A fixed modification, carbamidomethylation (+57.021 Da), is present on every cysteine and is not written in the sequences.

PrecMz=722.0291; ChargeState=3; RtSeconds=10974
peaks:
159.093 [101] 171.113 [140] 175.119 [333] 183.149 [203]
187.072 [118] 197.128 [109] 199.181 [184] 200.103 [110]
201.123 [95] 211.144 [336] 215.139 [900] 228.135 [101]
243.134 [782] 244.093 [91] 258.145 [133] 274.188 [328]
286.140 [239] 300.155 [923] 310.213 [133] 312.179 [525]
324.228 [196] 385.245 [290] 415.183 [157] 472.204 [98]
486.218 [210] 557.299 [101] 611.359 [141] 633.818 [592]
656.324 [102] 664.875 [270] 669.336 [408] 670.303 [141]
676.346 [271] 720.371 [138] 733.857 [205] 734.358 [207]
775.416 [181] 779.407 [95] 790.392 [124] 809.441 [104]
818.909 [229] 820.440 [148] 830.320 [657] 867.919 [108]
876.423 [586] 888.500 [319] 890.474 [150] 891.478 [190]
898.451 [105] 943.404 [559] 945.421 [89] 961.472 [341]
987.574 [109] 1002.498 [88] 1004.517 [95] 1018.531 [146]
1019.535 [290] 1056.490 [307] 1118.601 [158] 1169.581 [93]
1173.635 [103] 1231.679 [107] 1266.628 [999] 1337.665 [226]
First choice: LEGLN[Deamidated]GLEAPLLICNEDHR - 0.99
Mods: deamidation on N5; Molecular formula: C92H150N26O32S; Error: +1.1 ppm; Order taken from the database: L1-E2, C14-D17
What each peak is: 171.113 (GL internal), 175.119 (y_1), 183.149 (PL-CO internal), 187.072 (EG internal), 211.144 (PL internal), 215.139 (a_2), 243.134 (b_2), 244.093 (NE internal), 286.140 (GLN[Deamidated] internal), 300.155 (b_3), 312.179 (y_2), 324.228 (PLL internal), 415.183 (EGLN[Deamidated] internal), 472.204 (y_7^2), 633.818 (y_10^2), 669.336 (y_11^2), 733.857 (y_12^2), 734.358 (y_12^2 M+1), 790.392 (y_13^2), 818.909 (y_14^2), 830.320 (y_6), 876.423 (y_15^2), 898.451 (b_9), 943.404 (y_7), 961.472 (y_17^2), 1056.490 (y_8), 1169.581 (y_9), 1266.628 (y_10), 1337.665 (y_11)

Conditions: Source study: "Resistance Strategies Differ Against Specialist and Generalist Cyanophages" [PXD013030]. Conditions of this sample: organism: Synechococcus; treatment: cyanophage infection. Enzyme: trypsin. MS2 spectra: HCD, acquired on Q Exactive.